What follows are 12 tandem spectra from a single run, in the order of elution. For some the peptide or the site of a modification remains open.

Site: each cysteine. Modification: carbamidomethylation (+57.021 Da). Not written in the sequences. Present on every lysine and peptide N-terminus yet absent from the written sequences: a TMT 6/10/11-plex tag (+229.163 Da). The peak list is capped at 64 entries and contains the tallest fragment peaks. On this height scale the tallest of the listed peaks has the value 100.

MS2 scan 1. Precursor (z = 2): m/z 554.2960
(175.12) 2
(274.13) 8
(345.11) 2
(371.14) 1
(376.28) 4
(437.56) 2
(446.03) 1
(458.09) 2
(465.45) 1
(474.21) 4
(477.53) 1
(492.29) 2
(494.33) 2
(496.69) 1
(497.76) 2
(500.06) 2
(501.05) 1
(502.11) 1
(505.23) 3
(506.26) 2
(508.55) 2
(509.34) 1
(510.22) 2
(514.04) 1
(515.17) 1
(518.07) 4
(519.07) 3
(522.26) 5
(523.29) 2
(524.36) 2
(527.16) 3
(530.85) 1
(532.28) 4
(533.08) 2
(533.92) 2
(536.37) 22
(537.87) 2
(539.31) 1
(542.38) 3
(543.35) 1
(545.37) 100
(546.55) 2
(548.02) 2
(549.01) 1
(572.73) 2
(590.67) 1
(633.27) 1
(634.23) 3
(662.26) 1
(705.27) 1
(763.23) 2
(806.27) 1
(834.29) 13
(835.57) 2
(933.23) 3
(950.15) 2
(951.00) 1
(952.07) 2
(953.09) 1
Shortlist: {"DTSTEIGR": "40%"}
Observed mass: 1106.577 Da
Ions assigned:
* 474.21 = y(4)
* 505.23 = a(3)
* 545.37 = precursor-H2O^2
* 634.23 = b(4)

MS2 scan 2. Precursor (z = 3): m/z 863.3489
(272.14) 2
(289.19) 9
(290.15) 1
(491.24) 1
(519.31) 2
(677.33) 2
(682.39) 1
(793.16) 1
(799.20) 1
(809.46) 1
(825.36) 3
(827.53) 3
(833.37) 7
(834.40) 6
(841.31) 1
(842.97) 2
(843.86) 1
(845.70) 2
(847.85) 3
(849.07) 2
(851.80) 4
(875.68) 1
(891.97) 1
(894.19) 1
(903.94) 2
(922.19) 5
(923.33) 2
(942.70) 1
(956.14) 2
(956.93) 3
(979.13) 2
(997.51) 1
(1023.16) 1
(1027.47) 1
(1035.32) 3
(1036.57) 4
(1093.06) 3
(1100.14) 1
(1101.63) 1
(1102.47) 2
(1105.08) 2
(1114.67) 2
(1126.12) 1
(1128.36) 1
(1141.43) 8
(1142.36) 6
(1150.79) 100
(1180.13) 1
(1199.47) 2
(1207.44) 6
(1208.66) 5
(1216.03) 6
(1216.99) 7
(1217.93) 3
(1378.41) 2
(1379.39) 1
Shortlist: no peptide assigned
Observed mass: 2587.025 Da

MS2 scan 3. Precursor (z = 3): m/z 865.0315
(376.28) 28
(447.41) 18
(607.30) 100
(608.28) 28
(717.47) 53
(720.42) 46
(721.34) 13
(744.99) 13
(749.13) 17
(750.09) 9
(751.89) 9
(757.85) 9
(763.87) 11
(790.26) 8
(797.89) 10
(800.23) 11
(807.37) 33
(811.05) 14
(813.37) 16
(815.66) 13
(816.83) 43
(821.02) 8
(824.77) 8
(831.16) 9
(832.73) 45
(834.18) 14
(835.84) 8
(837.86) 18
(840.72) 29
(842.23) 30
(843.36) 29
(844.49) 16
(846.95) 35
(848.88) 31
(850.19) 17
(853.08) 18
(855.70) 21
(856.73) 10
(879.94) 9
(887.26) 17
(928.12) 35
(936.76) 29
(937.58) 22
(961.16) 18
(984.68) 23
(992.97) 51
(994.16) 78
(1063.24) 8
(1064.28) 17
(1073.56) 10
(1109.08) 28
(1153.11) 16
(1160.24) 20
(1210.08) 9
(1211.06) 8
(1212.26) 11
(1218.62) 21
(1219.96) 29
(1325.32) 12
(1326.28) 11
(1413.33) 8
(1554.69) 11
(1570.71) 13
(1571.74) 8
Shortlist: {"CNNMDECGDSSDEEICAK via the M+1 peak": "99%"}
Modifications: only the fixed ones | Calculated monoisotopic mass: 2591.0650 Da | Observed mass: 2592.073 Da (M+1 peak) | Residues the ladder does not order: C1-E6, C7-E14
Ions assigned:
* 376.28 = y(1)
* 447.41 = y(2)
* 607.30 = y(3)
* 608.28 = y(3) iso1
* 720.42 = y(4)
* 800.23 = y(12)^2
* 928.12 = b(14)-H2O^2
* 936.76 = b(14)^2
* 1073.56 = b(16)^2
* 1109.08 = b(17)^2

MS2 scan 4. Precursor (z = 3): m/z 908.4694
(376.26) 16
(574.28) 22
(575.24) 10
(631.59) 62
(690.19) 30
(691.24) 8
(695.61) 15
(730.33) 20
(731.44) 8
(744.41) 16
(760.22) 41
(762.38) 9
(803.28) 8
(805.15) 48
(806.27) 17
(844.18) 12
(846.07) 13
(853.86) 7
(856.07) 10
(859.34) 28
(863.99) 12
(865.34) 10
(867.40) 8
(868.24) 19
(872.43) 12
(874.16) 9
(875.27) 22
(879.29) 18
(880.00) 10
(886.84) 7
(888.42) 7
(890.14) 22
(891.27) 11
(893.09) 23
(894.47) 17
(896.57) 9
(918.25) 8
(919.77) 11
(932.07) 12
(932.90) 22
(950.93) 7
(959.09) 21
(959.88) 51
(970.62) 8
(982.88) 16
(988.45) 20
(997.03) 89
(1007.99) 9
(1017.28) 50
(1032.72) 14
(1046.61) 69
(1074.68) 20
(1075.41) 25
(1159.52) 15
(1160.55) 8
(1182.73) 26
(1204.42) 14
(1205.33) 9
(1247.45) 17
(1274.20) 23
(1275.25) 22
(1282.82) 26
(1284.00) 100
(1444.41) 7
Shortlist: {"ESEDDLNKESEEEVGPTK via the M+1 peak": "99%"}
Modifications: only the fixed ones | Calculated monoisotopic mass: 2721.3801 Da | Observed mass: 2722.386 Da (M+1 peak) | Residues the ladder does not order: S2-E3, K8-E9, P16-T17
Ions assigned:
* 376.26 = y(1)
* 574.28 = y(3)
* 690.19 = b(4)
* 691.24 = b(4) iso1
* 730.33 = y(5)
* 731.44 = y(5) iso1
* 803.28 = b(10)^2
* 805.15 = b(5)
* 806.27 = b(5) iso1
* 846.07 = y(11)^2
* 859.34 = y(6)
* 918.25 = b(6)
* 932.90 = b(12)^2
* 959.88 = y(13)^2
* 988.45 = y(7)
* 997.03 = b(13)^2
* 1007.99 = y(14)-H2O^2
* 1017.28 = y(14)^2
* 1046.61 = b(14)^2
* 1074.68 = y(15)^2
* 1075.41 = b(15)^2
* 1182.73 = y(17)^2
* 1204.42 = y(9)
* 1205.33 = y(9) iso1

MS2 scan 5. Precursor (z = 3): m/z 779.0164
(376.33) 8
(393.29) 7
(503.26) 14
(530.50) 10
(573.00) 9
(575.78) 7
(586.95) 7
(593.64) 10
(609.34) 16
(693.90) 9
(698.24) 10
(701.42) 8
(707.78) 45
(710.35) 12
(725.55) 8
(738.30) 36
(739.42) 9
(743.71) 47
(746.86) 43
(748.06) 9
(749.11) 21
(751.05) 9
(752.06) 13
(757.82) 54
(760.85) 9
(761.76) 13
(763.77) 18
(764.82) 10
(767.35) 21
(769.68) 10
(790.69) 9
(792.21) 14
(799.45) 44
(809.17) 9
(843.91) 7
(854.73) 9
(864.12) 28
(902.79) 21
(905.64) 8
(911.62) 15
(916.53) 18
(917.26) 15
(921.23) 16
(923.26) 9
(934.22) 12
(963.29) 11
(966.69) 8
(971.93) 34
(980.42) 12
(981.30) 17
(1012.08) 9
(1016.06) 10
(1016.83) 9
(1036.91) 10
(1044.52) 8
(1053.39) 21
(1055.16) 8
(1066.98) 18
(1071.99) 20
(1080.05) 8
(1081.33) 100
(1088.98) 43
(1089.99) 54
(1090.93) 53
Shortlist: {"YSEEANNLIEECEQAER, carrying a sodium ion in place of a proton (+21.982 Da) at an undetermined site": "90%"}
Observed mass: 2334.027 Da
Ions assigned:
* 393.29 = b(1)
* 503.26 = y(4)
* 575.78 = b(8)^2
* 593.64 = y(9)^2
* 609.34 = b(3)
* 707.78 = b(10)^2
* 738.30 = b(4)
* 739.42 = b(4) iso1
* 792.21 = y(6)
* 799.45 = y(13)^2
* 809.17 = b(5)
* 864.12 = y(14)^2
* 921.23 = y(7)
* 923.26 = b(6)
* 971.93 = y(16)^2
* 1081.33 = b(16)^2

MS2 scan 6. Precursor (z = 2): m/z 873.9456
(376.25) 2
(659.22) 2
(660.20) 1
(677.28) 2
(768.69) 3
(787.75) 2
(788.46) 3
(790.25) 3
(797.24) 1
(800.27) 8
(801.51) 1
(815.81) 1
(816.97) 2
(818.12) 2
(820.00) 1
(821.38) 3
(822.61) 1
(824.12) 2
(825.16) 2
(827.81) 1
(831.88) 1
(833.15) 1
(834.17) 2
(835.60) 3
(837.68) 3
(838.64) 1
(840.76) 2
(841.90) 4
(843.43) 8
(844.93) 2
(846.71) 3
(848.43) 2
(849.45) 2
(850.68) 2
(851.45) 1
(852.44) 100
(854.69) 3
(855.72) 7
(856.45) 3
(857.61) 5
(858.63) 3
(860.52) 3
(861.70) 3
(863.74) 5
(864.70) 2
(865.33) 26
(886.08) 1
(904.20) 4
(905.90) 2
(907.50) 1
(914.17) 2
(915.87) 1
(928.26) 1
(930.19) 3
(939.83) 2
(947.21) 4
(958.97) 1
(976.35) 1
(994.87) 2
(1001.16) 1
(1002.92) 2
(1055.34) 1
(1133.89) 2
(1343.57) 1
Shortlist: none found
Observed mass: 1745.877 Da

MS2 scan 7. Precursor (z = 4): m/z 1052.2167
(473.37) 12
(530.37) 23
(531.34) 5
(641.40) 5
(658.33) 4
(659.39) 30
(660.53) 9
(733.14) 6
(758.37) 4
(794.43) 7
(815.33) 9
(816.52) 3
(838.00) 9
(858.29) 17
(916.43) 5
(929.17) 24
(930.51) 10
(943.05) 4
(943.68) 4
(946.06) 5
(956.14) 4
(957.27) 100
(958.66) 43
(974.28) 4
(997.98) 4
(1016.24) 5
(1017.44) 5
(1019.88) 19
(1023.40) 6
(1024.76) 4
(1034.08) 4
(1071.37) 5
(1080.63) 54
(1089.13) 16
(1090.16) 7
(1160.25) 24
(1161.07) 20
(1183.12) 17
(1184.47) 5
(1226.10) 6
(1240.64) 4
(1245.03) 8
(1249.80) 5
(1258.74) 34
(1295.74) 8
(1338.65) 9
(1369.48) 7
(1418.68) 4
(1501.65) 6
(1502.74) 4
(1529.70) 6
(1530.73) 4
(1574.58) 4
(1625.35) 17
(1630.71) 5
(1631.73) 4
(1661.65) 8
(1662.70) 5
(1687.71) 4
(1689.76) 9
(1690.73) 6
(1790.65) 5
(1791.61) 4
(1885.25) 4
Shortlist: {"NCPGAEVPEGECCPVCPDGSESPTDQETTGVEGPK via the M+1 peak": "90%"}
Modifications: only the fixed ones | Calculated monoisotopic mass: 4203.8383 Da | Observed mass: 4204.838 Da (M+1 peak) | Residues the ladder does not order: N1-G4, A5-E6, P8-G10, P14-V15, P17-D18, S20-E21, P23-T28, P34-K35
Ions assigned:
* 473.37 = y(2)
* 530.37 = y(3)
* 531.34 = y(3) iso1
* 658.33 = b(4)
* 659.39 = y(4)
* 660.53 = y(4) iso1
* 758.37 = y(5)
* 794.43 = y(13)^2
* 815.33 = y(6)
* 816.52 = y(6) iso1
* 838.00 = y(14)^2
* 858.29 = b(6)
* 916.43 = y(7)
* 946.06 = y(16)^2
* 957.27 = b(7)
* 974.28 = y(17)^2
* 1080.63 = y(19)^2
* 1160.25 = y(20)^2
* 1240.64 = b(10)
* 1258.74 = y(22)^2
* 1338.65 = y(23)^2
* 1369.48 = b(11)
* 1418.68 = y(24)^2
* 1501.65 = a(12)
* 1529.70 = b(12)
* 1530.73 = b(12) iso1
* 1661.65 = a(13)
* 1689.76 = b(13)
* 1690.73 = b(13) iso1

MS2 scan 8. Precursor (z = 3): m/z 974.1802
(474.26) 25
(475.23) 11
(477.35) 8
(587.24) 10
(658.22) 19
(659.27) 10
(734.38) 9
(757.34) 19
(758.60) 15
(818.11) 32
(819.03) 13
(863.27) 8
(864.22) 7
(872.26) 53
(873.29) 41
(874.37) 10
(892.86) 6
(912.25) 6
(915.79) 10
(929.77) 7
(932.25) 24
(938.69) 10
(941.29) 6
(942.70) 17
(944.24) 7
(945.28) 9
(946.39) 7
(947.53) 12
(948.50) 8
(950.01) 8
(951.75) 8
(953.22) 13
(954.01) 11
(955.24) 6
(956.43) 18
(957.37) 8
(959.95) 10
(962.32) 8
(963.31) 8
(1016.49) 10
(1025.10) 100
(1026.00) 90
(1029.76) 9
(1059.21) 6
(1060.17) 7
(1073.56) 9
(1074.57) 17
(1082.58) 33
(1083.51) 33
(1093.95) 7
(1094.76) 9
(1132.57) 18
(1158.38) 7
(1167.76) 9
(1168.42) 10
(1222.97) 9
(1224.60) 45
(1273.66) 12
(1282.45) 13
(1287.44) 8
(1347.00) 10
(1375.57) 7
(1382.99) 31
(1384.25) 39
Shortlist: {"EDIAVN[+0.9840]GEVEGKEEVEQETK": "98%"}
Modifications: deamidation on N6 | Calculated monoisotopic mass: 2919.5169 Da | Observed mass: 2919.519 Da | Residues the ladder does not order: E1-D2, G7-E8, V9-E10, G11-E13, Q17-E18, T19-K20
Ions assigned:
* 474.26 = b(2)
* 477.35 = y(2)
* 587.24 = b(3)
* 658.22 = b(4)
* 659.27 = b(4) iso1
* 734.38 = y(4)
* 757.34 = b(5)
* 818.11 = y(10)^2
* 863.27 = y(5)
* 872.26 = b(6)
* 912.25 = b(7)-NH3
* 915.79 = b(13)^2
* 932.25 = y(12)^2
* 962.32 = y(6)
* 1025.10 = y(14)^2
* 1029.76 = b(15)^2
* 1073.56 = y(7)-H2O or y(15)-H2O^2
* 1082.58 = y(15)^2
* 1093.95 = b(16)^2
* 1132.57 = y(16)^2
* 1167.76 = y(17)^2
* 1222.97 = b(18)^2
* 1224.60 = y(18)^2

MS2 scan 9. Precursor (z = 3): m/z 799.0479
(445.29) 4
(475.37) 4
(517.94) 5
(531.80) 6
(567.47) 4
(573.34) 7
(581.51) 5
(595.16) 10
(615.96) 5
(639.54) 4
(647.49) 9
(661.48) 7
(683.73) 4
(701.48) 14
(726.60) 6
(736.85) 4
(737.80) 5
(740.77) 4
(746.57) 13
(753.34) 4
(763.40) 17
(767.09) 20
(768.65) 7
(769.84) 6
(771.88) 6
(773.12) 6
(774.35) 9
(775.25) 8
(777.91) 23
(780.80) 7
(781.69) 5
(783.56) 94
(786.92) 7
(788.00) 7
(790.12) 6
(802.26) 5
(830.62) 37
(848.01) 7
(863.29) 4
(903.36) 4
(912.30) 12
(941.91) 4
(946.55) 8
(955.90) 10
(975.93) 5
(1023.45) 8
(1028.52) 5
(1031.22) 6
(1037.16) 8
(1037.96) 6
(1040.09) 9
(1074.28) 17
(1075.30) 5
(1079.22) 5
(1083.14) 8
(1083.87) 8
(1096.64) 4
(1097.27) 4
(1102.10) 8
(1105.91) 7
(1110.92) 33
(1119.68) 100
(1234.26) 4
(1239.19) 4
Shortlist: {"SQQQEPLVCPNYQSYFR + a sodium ion in place of a proton (+21.982 Da) (site open)": "40%"}
Observed mass: 2394.122 Da
Ions assigned:
* 445.29 = b(2)
* 573.34 = b(3)
* 701.48 = b(4)
* 763.40 = y(12)-H2O^2
* 767.09 = b(11)^2
* 848.01 = y(13)^2
* 863.29 = y(6)
* 912.30 = y(14)^2 or b(13)^2
* 955.90 = b(14)^2
* 975.93 = y(15)^2
* 1040.09 = y(16)^2
* 1074.28 = y(8)
* 1075.30 = y(8) iso1
* 1102.10 = b(16)-H2O^2
* 1110.92 = b(16)^2

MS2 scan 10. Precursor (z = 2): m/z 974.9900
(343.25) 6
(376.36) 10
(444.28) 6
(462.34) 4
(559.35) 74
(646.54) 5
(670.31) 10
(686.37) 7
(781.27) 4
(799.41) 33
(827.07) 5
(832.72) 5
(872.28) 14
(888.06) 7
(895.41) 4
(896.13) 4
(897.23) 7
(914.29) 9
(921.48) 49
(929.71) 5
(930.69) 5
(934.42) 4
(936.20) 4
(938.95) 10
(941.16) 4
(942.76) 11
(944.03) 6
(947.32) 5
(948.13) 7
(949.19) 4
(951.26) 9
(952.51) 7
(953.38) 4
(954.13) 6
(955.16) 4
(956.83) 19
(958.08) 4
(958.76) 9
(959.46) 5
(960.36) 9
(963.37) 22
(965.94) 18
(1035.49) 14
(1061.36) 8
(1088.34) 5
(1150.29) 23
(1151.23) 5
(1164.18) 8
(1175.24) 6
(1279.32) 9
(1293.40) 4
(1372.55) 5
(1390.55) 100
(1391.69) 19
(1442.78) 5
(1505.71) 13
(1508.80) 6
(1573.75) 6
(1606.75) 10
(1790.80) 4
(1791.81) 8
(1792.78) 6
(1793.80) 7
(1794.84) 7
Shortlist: {"LTN[+0.9840]SQNFDEYMK": "98%"}
Modifications: deamidation on N3 | Calculated monoisotopic mass: 1947.9654 Da | Observed mass: 1947.965 Da | Residues the ladder does not order: Q5-N6
Ions assigned:
* 343.25 = b(1)
* 376.36 = y(1)
* 444.28 = b(2)
* 559.35 = b(3)
* 646.54 = b(4)
* 670.31 = y(3)
* 781.27 = y(4)-H2O
* 799.41 = y(4)
* 897.23 = y(5)-NH3
* 914.29 = y(5)
* 965.94 = precursor-H2O^2
* 1035.49 = b(7)
* 1061.36 = y(6)
* 1150.29 = b(8)
* 1151.23 = b(8) iso1
* 1279.32 = b(9)
* 1372.55 = y(9)-H2O
* 1390.55 = y(9)
* 1391.69 = y(9) iso1
* 1442.78 = b(10)
* 1505.71 = y(10)
* 1573.75 = b(11)
* 1606.75 = y(11)

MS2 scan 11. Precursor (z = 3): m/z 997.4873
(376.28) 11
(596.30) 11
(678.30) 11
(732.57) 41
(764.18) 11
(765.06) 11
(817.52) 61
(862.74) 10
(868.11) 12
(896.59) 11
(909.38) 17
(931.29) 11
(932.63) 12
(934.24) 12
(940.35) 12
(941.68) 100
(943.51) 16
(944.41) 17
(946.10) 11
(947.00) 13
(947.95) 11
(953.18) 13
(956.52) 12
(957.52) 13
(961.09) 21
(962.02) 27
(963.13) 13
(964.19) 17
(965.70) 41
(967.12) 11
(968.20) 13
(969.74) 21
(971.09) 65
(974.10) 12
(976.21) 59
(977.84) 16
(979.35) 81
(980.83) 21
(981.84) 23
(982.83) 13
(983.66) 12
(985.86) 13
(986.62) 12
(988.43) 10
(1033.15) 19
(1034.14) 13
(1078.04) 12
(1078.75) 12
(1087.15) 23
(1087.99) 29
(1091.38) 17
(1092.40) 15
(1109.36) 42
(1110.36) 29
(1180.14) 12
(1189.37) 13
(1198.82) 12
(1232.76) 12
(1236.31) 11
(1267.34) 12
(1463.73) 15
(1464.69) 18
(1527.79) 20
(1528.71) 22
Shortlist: {"N[+0.9840]HNSLLSLPQEPYSFSEPAQQAM[+15.9949]R": "40%", "NHN[+0.9840]SLLSLPQEPYSFSEPAQQAM[+15.9949]R": "40%", "NHN[+0.9840]SLLSLPQEPYSFSEP[+15.9949]AQQAMR": "10%"}
Too few site-determining ions to place the modification firmly.
Observed mass: 2989.440 Da
Ions assigned (best match):
* 596.30 = b(3)
* 732.57 = b(11)^2
* 764.18 = y(13)^2
* 817.52 = y(7)
* 862.74 = b(13)^2
* 909.38 = b(6)
* 941.68 = y(16)^2
* 979.35 = b(15)^2
* 1109.36 = b(8)
* 1110.36 = b(8) iso1
* 1267.34 = y(11)
* 1463.73 = b(11)
* 1527.79 = y(13)
* 1528.71 = y(13) iso1

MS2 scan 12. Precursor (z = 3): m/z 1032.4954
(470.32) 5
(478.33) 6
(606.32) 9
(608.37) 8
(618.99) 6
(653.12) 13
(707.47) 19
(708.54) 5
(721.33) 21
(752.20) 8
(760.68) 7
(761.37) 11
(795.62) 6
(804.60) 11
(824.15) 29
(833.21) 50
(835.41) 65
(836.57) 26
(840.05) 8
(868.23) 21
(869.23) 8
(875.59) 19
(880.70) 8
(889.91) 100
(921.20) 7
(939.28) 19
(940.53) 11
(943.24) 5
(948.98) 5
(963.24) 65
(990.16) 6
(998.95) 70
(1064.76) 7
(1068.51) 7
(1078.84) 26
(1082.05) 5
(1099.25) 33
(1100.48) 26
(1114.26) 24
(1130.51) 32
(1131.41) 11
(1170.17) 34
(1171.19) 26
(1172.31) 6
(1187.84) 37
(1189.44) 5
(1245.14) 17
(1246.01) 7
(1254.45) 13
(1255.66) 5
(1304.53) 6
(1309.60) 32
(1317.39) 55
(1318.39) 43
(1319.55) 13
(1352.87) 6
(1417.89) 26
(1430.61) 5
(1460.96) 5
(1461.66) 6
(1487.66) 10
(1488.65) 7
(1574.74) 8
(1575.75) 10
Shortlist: {"VHAAVQPGSLDSESGIFACAFDQSESR via the M+1 peak": "75%", "VHAAVQ[+0.9840]PGSLDSESGIFACAFDQSESR": "15%"}
Observed mass: 3094.464 Da (M+1 peak)
Ions assigned (best match):
* 470.32 = y(8)^2
* 478.33 = y(4)
* 606.32 = y(5)
* 608.37 = b(4)
* 653.12 = b(11)^2
* 707.47 = b(5)
* 708.54 = b(5) iso1
* 721.33 = y(6)
* 752.20 = b(13)-H2O^2 or b(13)-NH3^2
* 761.37 = b(13)^2
* 804.60 = b(14)^2
* 833.21 = b(15)^2
* 835.41 = b(6)
* 836.57 = b(6) iso1
* 868.23 = y(7)
* 869.23 = y(7) iso1
* 889.91 = b(16)^2
* 921.20 = y(8)-H2O
* 939.28 = y(8)
* 963.24 = b(17)^2
* 998.95 = b(18)^2
* 1078.84 = b(19)^2
* 1082.05 = y(20)^2
* 1099.25 = y(9)
* 1114.26 = b(20)^2
* 1130.51 = y(21)^2
* 1170.17 = y(10)
* 1171.19 = y(10) iso1
* 1187.84 = b(21)^2
* 1189.44 = b(10)
* 1245.14 = b(22)^2
* 1304.53 = b(11)
* 1309.60 = b(23)^2
* 1317.39 = y(11)
* 1318.39 = y(11) iso1
* 1430.61 = y(12)
* 1487.66 = y(13)
* 1488.65 = y(13) iso1
* 1574.74 = y(14)

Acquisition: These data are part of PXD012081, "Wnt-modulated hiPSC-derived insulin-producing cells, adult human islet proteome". Origin (species): Homo sapiens. Sample conditions: run type: fraction series; material: hiPSC-derived pancreatic endocrine cells and adult pancreatic islets (mixed in TMT pool); extract: basic pH reversed-phase peptide fraction. Proteolysis: trypsin. Spectra from Orbitrap Fusion, fragmentation method CID. MS2 resolution: low (0.5 m/z tolerance).